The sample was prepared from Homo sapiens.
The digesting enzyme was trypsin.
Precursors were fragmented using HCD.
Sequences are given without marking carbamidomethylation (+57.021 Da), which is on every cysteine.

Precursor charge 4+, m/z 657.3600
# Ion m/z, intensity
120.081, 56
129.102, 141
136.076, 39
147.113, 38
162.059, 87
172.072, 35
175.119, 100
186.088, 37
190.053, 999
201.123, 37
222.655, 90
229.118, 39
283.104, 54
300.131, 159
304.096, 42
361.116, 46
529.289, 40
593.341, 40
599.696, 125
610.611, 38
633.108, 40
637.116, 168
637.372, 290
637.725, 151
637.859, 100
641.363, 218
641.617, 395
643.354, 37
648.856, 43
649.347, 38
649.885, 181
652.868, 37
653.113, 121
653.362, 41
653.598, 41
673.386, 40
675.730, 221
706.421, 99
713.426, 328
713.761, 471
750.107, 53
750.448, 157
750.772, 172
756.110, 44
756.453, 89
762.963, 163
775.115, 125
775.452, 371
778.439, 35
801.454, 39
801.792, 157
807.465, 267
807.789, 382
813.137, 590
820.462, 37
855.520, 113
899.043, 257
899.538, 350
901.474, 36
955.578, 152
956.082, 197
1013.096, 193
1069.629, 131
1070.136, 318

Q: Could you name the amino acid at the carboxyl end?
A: Arginine [R].

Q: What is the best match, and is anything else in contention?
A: [+42.0106]-M[+15.9949]NGQLDLSGKLIIKAQLGEDIRR (99%)

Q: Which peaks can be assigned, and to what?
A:
162.059 → a1
172.072 → int(NG)
175.119 → y1
186.088 → int(GQ)
190.053 → b1
201.123 → int(LS)
222.655 → y3++
229.118 → int(LD)
300.131 → int(NGQ)
304.096 → b2
361.116 → b3
529.289 → y9++
593.341 → y10++
599.696 → y16+++
641.363 → y11-NH3++
649.885 → y11++
652.868 → parent-H2O++++
653.113 → parent-NH3++++
653.362 → parent-NH3++++ M+1
675.730 → y18+++
706.421 → y12++
713.426 → y19+++
713.761 → y19+++ M+1
756.110 → y20+++
762.963 → y13++
775.115 → y21+++
813.137 → y22+++
855.520 → y15++
899.043 → y16++
899.538 → y16++ M+1
955.578 → y17++
956.082 → y17++ M+1
1013.096 → y18++
1069.629 → y19++
1070.136 → y19++ M+1

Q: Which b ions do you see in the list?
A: b1, b2 and b3.

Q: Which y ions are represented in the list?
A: y1, y3, y9, y10, y11, y12, y13, y15, y16, y17, y18, y19, y20, y21 and y22.

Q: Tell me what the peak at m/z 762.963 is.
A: You are looking at y13++ at m/z 762.963, which corresponds to the last 13 residues (LIIKAQLGEDIRR), charge 2+.